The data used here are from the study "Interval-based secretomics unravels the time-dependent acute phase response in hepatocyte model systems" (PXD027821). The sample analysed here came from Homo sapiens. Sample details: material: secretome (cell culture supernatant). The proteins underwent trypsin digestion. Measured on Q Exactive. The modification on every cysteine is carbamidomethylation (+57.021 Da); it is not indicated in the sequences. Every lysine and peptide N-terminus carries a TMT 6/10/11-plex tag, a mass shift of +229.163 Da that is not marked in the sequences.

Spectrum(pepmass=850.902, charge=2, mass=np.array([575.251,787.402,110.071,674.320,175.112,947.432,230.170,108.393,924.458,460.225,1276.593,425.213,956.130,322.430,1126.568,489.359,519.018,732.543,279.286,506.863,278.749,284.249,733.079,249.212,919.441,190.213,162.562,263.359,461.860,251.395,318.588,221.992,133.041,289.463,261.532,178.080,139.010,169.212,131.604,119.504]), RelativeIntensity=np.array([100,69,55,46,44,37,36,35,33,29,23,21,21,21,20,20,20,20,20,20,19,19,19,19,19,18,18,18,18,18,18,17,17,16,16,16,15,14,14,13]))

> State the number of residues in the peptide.
Residues: 12.

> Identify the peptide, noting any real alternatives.
DDDVLCVTEYSR, probability 99%

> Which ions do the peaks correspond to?
- 425.213: y3
- 460.225: b2
- 575.251: b3
- 674.320: b4
- 787.402: b5
- 947.432: b6
- 1276.593: b9
- 919.441: a6
- 133.041: immonium C(cam)
- 230.170: tag ion

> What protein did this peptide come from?
Laminin subunit alpha-3 (LAMA3, Q16787), residues 209 to 220.

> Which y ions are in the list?
y3.

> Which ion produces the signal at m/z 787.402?
The ion b5 gives the peak at m/z 787.402; it corresponds to the first 5 residues (DDDVL), charge 1+.

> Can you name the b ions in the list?
b2, b3, b4, b5, b6 and b9.